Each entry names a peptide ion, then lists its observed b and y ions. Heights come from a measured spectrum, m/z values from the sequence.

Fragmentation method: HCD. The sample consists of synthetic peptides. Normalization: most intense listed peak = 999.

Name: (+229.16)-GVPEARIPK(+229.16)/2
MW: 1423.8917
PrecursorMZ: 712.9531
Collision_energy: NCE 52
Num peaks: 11
287.192 999 b1
376.276 170 y1
386.260 619 b2
420.250 10 b6(2+)
473.328 470 y2
483.313 20 b3
586.413 30 y3
612.355 130 b4
683.393 60 b5
813.551 30 y5
839.494 20 b6

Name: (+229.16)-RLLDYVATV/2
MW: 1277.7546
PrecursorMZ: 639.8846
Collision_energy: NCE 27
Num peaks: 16
118.086 30 y1
219.134 410 y2
290.171 80 y3
364.237 519 b4(2+)
386.271 20 b1
445.768 110 b5(2+)
495.303 420 b6(2+)
530.821 839 b7(2+)
552.303 50 y5
581.345 999 b8(2+)
612.439 30 b3
727.466 160 b4
890.530 50 b5
989.598 130 b6
1060.635 180 b7
1161.683 20 b8

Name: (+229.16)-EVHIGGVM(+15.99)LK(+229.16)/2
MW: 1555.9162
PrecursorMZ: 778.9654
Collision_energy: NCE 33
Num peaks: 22
359.213 639 b1
376.276 380 y1
458.281 689 b2
461.271 20 b7(2+)
489.360 150 y2
534.789 30 b8(2+)
550.328 90 y8(2+)
595.340 999 b3
599.863 90 y9(2+)
636.395 80 y3
708.424 669 b4
735.464 30 y4
765.446 160 b5
792.485 80 y5
822.467 120 b6
849.507 450 y6
921.536 160 b7
962.591 180 y7
1068.571 40 b8
1099.650 130 y8
1181.655 30 b9
1198.718 60 y9

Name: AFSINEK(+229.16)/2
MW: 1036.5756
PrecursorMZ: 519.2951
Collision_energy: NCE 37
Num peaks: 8
219.113 340 b2
306.145 220 b3
376.276 799 y1
419.229 30 b4
505.318 350 y2
619.361 999 y3
732.445 160 y4
819.477 270 y5

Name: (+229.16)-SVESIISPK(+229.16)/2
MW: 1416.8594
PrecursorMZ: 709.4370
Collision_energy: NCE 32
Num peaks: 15
317.202 280 b1
376.276 160 y1
416.271 240 b2
473.328 999 y2
545.313 400 b3
560.361 689 y3
632.345 350 b4
673.445 450 y4
745.429 519 b5
786.529 90 y5
858.513 420 b6
873.561 220 y6
945.545 370 b7
1002.603 150 y7
1101.672 80 y8

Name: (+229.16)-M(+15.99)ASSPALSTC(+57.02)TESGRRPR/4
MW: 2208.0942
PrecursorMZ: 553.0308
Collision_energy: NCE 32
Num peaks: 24
175.119 90 y1
272.172 90 y2
364.717 50 y6(2+)
373.521 10 y9(3+)
377.206 50 b1
407.204 40 y10(3+)
429.239 20 y7(2+)
436.214 70 y11(3+)
448.243 90 b2
473.909 110 y12(3+)
479.762 70 y8(2+)
529.939 310 y14(3+)
535.275 180 b3
558.950 30 y15(3+)
559.778 150 y9(2+)
610.302 290 y10(2+)
622.307 559 b4
653.818 999 y11(2+)
710.360 589 y12(2+)
745.878 420 y13(2+)
790.397 430 b6
794.405 340 y14(2+)
837.921 30 y15(2+)
903.481 40 b7

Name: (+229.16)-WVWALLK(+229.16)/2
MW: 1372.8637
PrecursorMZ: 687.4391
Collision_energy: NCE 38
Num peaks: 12
376.276 749 y1
416.250 999 b1
489.360 490 y2
515.318 729 b2
602.444 370 y3
673.481 420 y4
701.397 320 b3
772.434 390 b4
859.560 609 y5
885.518 280 b5
958.629 310 y6
998.602 120 b6

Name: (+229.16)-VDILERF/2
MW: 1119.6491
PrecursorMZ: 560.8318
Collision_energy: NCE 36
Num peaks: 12
166.086 170 y1
322.187 360 y2
329.239 210 b1
444.266 999 b2
451.230 60 y3
478.292 250 b6(2+)
557.350 949 b3
564.314 70 y4
670.434 799 b4
677.398 809 y5
792.425 340 y6
799.476 679 b5

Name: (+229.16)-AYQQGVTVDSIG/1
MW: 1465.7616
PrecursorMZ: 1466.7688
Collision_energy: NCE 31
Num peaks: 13
301.207 280 b1
464.271 350 b2
592.329 609 b3
720.388 679 b4
777.409 839 b5
875.447 30 y9
876.478 999 b6
977.525 789 b7
1003.505 10 y10
1076.594 390 b8
1191.621 969 b9
1278.653 410 b10
1391.737 190 b11

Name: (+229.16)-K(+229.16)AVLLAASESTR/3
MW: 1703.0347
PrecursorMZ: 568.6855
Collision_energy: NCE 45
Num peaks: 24
175.119 470 y1
276.167 70 y2
294.218 390 b1(2+)
329.736 819 b2(2+)
363.199 280 y3
379.270 999 b3(2+)
435.812 649 b4(2+)
492.241 30 y4
492.355 410 b5(2+)
527.873 280 b6(2+)
563.392 90 b7(2+)
579.273 80 y5
587.428 70 b1
606.908 30 b8(2+)
650.310 110 y6
658.465 60 b2
721.348 160 y7
757.534 60 b3
834.432 110 y8
870.618 40 b4
947.516 80 y9
983.702 10 b5
1046.584 30 y10
1117.621 60 y11

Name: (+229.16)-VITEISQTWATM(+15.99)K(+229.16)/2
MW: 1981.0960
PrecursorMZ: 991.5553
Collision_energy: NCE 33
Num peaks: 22
329.239 999 b1
376.276 719 y1
442.323 669 b2
523.311 130 y2
543.370 340 b3
624.359 180 y3
672.413 839 b4
695.396 200 y4
785.497 599 b5
872.529 230 b6
881.475 170 y5
1000.588 210 b7
1101.635 210 b8
1110.582 60 y7
1197.614 190 y8
1287.715 60 b9
1310.698 80 y9
1358.752 100 b10
1439.740 40 y10
1459.799 60 b11
1540.788 60 y11
1653.872 50 y12

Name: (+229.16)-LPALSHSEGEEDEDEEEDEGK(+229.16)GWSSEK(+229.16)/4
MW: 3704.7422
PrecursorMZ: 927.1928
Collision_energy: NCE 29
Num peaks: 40
343.254 649 b1
376.276 380 y1
424.763 390 b6(2+)
468.279 619 b7(2+)
505.318 80 y2
511.344 260 b3
532.801 310 b8(2+)
561.311 330 b9(2+)
592.350 130 y3
624.428 500 b4
625.833 519 b10(2+)
640.374 50 y7(2+)
668.885 360 y8(2+)
679.382 260 y4
690.354 280 b11(2+)
711.460 999 b5
733.406 529 y9(2+)
747.867 410 b12(2+)
790.920 170 y10(2+)
812.389 180 b13(2+)
848.519 250 b6
855.441 260 y11(2+)
865.462 100 y5
869.902 280 b14(2+)
919.962 240 y12(2+)
922.483 470 y6
928.763 120 b21(3+)
934.423 110 b15(2+)
984.484 609 y13(2+)
999.104 120 y22(3+)
1041.997 450 y14(2+)
1064.594 90 b8
1106.518 400 y15(2+)
1121.839 110 y26(3+)
1164.032 360 y16(2+)
1228.553 490 y17(2+)
1321.585 579 y19(2+)
1386.106 190 y20(2+)
1421.151 150 b22(2+)
1429.622 410 y21(2+)

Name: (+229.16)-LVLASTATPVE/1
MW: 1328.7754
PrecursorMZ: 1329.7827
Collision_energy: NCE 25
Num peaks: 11
343.254 30 b1
344.182 30 y3
442.323 70 b2
445.229 20 y4
555.407 110 b3
626.444 170 b4
713.476 120 b5
814.524 130 b6
885.561 290 b7
986.608 999 b8
1182.729 90 b10

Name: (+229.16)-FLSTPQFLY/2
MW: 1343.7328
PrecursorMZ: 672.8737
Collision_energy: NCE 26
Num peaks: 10
182.081 50 y1
295.165 170 y2
442.234 20 y3
490.323 30 b2
577.355 50 b3
667.345 70 y5
678.402 699 b4
903.514 999 b6
1050.582 639 b7
1163.666 30 b8